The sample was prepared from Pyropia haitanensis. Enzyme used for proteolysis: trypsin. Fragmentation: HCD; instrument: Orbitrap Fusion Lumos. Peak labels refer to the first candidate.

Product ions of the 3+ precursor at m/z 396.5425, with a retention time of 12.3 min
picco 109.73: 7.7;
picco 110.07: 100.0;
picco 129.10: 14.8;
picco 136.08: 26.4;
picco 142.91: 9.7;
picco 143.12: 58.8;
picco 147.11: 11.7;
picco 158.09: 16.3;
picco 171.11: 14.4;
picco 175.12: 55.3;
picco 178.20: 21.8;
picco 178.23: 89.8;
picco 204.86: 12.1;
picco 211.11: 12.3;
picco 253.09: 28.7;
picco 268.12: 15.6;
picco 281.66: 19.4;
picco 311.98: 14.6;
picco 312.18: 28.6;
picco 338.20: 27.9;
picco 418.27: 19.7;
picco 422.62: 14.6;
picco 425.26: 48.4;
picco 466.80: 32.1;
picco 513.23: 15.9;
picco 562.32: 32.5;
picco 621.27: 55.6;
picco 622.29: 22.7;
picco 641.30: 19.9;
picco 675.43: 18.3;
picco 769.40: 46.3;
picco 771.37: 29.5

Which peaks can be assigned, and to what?
- 175.12: y1
- 312.18: y2
- 425.26: y3
- 562.32: y4
- 281.66: y4++
- 253.09: b2
- 158.09: y1-NH3
- 110.07: imm. H

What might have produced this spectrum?
HDM(+15.99)ILHLHR
Probability correct: 98%